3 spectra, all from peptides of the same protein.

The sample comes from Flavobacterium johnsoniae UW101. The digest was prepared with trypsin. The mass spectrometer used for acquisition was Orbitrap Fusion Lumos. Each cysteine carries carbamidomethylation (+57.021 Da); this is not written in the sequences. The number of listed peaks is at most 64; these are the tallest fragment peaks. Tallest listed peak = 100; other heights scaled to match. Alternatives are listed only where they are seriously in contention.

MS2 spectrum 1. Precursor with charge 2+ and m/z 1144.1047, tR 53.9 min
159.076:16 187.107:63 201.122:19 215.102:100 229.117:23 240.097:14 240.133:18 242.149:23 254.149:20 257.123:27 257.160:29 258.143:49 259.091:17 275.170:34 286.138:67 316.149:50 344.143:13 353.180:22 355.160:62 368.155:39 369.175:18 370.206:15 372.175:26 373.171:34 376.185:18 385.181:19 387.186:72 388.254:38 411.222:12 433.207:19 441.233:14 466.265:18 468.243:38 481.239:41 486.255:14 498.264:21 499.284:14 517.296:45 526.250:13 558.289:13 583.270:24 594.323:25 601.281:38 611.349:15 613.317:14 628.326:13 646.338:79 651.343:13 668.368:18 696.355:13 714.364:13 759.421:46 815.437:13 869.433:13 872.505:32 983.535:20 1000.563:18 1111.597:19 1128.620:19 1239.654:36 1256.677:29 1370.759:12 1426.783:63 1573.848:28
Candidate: DVASLDLFGIQQQLIEEIQK 0.99
Ions assigned: 159.076 internal AS, 187.107 a2, 201.122 internal SL, 215.102 b2, 229.117 internal LD, 242.149 internal IQ, 257.123 internal QQ, 257.160 y2-H2O, 258.143 a3, 259.091 internal EE, 275.170 y2, 286.138 b3, 316.149 internal SLD, 355.160 b4-H2O, 370.206 internal IQQ, 372.175 internal IEE, 373.171 b4, 376.185 internal DLF, 385.181 internal QQQ, 387.186 internal ASLD, 388.254 y3, 433.207 internal DLFG, 468.243 b5-H2O, 486.255 b5, 498.264 internal IQQQ, 499.284 y4-H2O, 517.296 y4, 583.270 b6-H2O, 601.281 b6, 628.326 y5-H2O, 646.338 y5, 696.355 b7-H2O, 714.364 b7, 759.421 y6, 872.505 y7, 983.535 y8-NH3, 1000.563 y8, 1111.597 y9-NH3, 1128.620 y9, 1239.654 y10-NH3, 1256.677 y10, 1426.783 y12, 1573.848 y13

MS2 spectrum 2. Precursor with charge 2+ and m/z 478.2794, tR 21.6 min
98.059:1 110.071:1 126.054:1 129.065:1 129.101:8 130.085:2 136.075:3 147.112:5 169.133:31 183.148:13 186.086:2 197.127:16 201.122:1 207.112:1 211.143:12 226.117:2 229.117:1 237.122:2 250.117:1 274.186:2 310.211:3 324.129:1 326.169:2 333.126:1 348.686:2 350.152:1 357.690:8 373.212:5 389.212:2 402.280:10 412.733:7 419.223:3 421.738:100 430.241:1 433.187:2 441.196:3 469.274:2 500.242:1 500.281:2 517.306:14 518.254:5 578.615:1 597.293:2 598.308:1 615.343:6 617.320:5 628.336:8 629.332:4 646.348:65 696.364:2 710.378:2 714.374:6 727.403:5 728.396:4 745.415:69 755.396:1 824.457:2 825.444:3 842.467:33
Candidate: LPVEDRVK 0.99
Ions assigned: 129.101 y1-H2O, 130.085 y1-NH3, 147.112 y1, 169.133 internal PV-CO, 183.148 a2, 197.127 internal PV, 201.122 internal VE-CO, 211.143 b2, 229.117 internal VE, 310.211 b3, 326.169 internal PVE, 373.212 y6²⁺, 402.280 y3, 412.733 y7-H2O²⁺, 421.738 y7²⁺, 441.196 internal PVED, 469.274 precursor-H2O²⁺, 500.242 internal VEDR, 500.281 y4-NH3, 517.306 y4, 597.293 internal PVEDR, 628.336 y5-H2O, 646.348 y5, 696.364 internal PVEDRV, 710.378 b6, 727.403 y6-H2O, 728.396 y6-NH3, 745.415 y6, 824.457 y7-H2O, 825.444 y7-NH3, 842.467 y7

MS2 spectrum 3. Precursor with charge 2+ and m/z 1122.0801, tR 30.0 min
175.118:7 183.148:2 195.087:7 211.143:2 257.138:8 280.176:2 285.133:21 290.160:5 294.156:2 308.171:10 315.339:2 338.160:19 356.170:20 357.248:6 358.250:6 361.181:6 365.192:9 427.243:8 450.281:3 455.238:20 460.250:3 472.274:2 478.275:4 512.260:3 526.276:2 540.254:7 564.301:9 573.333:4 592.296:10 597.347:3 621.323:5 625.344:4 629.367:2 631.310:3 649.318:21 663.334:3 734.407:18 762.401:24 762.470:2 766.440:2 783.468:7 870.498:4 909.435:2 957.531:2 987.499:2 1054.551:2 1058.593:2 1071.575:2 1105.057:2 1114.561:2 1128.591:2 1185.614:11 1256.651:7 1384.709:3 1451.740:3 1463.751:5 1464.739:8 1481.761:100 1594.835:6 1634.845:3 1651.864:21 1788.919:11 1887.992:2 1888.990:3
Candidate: HFAVHGIPQAGGNSSPILVGER 0.99
Ions assigned: 175.118 y1, 183.148 internal IP-CO, 195.087 internal HG, 211.143 internal IP, 257.138 a2, 285.133 b2, 294.156 internal VHG, 308.171 internal AVH, 338.160 b3-H2O, 356.170 b3, 361.181 y3, 365.192 internal AVHG, 427.243 a4, 455.238 b4, 460.250 y4, 564.301 a5, 573.333 y5, 592.296 b5, 621.323 a6, 631.310 b6-H2O, 649.318 b6, 734.407 a7, 762.401 b7, 766.440 y7-NH3, 783.468 y7, 870.498 y8, 957.531 y9, 1054.551 y10-NH3, 1071.575 y10, 1128.591 y11, 1185.614 y12, 1256.651 y13, 1384.709 y14, 1463.751 y15-H2O, 1464.739 y15-NH3, 1481.761 y15, 1594.835 y16, 1634.845 y17-NH3, 1651.864 y17, 1788.919 y18, 1887.992 y19, 1888.990 y19 iso1

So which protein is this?
Candidate beta-glycosidase Glycoside hydrolase family 3 (Fjoh_2042, A5FI94).

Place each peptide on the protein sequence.
LPVEDRVK (36-43), HFAVHGIPQAGGNSSPILVGER (224-245), DVASLDLFGIQQQLIEEIQK (652-671).

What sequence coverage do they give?
50 of 886 residues covered (6%).